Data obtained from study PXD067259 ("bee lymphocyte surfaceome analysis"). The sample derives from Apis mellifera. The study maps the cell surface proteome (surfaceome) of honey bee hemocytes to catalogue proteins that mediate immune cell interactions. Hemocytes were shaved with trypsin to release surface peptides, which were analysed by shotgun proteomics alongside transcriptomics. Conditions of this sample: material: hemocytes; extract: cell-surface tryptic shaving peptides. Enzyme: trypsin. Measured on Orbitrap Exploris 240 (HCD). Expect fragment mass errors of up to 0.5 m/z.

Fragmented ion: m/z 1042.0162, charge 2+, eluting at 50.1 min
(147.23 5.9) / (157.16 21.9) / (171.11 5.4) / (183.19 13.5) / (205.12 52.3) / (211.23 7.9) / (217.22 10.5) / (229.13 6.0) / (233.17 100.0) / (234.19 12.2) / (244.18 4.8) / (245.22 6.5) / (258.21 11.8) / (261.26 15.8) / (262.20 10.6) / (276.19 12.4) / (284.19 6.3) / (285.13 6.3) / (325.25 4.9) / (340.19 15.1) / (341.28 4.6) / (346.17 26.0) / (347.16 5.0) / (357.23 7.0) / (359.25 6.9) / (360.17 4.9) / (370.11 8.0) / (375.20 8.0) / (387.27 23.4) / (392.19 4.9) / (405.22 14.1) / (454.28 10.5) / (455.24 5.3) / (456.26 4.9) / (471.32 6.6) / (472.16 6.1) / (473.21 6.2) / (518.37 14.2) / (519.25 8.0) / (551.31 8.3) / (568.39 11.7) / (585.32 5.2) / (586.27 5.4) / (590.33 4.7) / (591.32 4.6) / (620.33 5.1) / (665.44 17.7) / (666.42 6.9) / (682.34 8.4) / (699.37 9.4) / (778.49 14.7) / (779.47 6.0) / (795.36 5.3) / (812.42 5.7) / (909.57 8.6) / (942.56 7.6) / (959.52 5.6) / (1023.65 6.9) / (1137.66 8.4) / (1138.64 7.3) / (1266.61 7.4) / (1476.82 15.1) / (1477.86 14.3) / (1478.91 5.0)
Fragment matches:
- y1 +K, 147.23
- y2 +E, 276.19
- y3 +E, 405.22
- y4 +I, 518.37
- y5 +F, 665.44
- y6 +L, 778.49
- y7 +M, 909.57
- y8 +N, 1023.65
- y9 +N, 1137.66
- y10 +E, 1266.61
- y12 +PL, 1476.82
- b2 +TM, 233.17
- b3 +I, 346.17
- y2-H2O, 258.21
- y3-H2O, 387.27
- b5-NH3, 590.33
- a2, 205.12
- y5 M+1, 666.42
- y6 M+1, 779.47
- y9 M+1, 1138.64
- y12 M+1, 1477.86
First choice: TMIFNPLENNMLFIEEK
Estimated confidence: firm
Elemental formula: C94H147N21O28S2
Theoretical neutral mass: 2082.0166 Da
Mass error: +0.6 ppm
Share of listed intensity explained: 53%
Residues the ladder does not order: T1-M2, F4-N5, P6-L7